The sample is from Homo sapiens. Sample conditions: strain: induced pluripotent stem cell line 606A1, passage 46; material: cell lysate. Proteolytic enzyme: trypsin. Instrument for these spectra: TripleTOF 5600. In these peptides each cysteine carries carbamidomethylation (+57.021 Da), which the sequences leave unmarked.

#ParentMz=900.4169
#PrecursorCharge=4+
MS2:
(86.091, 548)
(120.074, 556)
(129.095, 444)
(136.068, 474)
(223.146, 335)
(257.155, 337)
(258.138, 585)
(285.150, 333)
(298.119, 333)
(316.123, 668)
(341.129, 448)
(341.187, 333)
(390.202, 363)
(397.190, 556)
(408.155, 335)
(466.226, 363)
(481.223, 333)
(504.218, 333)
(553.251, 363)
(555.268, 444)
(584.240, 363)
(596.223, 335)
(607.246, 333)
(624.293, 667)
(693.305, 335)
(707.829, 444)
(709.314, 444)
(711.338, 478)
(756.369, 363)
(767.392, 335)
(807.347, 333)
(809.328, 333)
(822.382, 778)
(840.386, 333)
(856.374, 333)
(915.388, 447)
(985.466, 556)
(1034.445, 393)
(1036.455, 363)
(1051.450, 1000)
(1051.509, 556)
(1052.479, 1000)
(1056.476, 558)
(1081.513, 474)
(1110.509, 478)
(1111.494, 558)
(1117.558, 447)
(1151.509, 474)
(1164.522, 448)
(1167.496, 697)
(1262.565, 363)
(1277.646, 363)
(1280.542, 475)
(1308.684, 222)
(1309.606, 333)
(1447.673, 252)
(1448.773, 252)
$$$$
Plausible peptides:
  GTTSYNEVADELVAEFSAADNHILPNESAYDQK - very likely
Formula: C155H232N40O59
Calculated mass: 3597.6383 Da
Share of listed intensity explained: 29%
Bond coverage: 11 of 32
Protein: Transcription factor Dp-1 (TFDP1, Q14186)
Protein positions: 131-163
Protein's organism: Homo sapiens
Residues the ladder does not order: G1-E11, A14-A19, D20-H22, P25-N26, D31-K33
Explained peaks:
- 390.202: y3
- 553.251: y4
- 607.246: b6-NH3
- 624.293: y5
- 711.338: y6
- 756.369: y13-NH3++
- 822.382: y14++
- 840.386: y7
- 1034.445: y9-NH3
- 1051.450: y9
- 1110.509: y20++
- 1167.496: b11
- 1262.565: b12-H2O
- 1277.646: y11
- 1280.542: b12